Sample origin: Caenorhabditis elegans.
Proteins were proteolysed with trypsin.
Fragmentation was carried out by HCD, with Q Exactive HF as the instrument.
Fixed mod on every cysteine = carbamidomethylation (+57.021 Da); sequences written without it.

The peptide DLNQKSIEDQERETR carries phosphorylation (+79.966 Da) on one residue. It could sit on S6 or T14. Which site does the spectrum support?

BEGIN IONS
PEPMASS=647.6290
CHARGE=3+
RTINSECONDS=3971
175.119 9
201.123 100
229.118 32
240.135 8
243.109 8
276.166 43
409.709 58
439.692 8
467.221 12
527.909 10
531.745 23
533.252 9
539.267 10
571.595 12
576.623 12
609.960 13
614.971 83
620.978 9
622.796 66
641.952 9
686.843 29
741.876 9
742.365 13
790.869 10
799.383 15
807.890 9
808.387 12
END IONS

The site that agrees with y(2) at 276.166, y(6)(2+) at 409.709 and y(8)(2+) at 531.745 is S6 and not T14. The modification is assigned to S6: DLNQKS[+79.9663]IEDQERETR.

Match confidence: high
Annotated peaks: {"201.123": "a(2)", "614.971": "precursor-H3PO4(3+)", "622.796": "y(10)-H3PO4(2+)", "409.709": "y(6)(2+)", "276.166": "y(2)", "229.118": "b(2)", "686.843": "y(11)-H3PO4(2+)", "531.745": "y(8)(2+)", "467.221": "y(7)(2+)", "808.387": "y(13)-H3PO4(2+)+i", "571.595": "y(13)(3+)", "641.952": "precursor-NH3(3+)", "807.890": "y(13)-H3PO4(2+)", "175.119": "y(1)", "243.109": "int(NQ)"}